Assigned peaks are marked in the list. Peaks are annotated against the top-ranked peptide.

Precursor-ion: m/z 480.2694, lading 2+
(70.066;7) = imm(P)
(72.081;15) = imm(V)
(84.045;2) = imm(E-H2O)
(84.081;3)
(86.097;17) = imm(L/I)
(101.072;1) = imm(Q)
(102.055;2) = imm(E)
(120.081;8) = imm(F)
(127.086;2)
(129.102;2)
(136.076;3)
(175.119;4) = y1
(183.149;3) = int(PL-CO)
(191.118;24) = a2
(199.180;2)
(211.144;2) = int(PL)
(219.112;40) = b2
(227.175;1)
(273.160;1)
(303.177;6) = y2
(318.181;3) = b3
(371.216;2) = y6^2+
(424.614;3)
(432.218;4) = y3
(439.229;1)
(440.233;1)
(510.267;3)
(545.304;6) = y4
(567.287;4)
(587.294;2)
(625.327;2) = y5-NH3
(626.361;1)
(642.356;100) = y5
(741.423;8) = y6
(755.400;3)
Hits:
  AFVPLEQR | very strong
Mods: none
Molecular formula: C44H70N12O12
Monoisotopic mass: 958.5236 Da
Mass error: +0.7 ppm
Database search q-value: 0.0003
Measured neutral mass: 958.524 Da
Residues the ladder does not order: A1-F2

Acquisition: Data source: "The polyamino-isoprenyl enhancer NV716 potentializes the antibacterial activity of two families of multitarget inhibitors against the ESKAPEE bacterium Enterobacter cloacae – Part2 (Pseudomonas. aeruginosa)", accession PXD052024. Origin (species): Pseudomonas aeruginosa BWHPSA046. Sample conditions: strain: PAO1; material: total cell lysate; extract: streptavidin enrichment of desthiobiotin-clicked proteins. Enzyme used for proteolysis: trypsin. Spectrometer: Q Exactive Plus. Note that fragments of known charge are reported as if singly charged.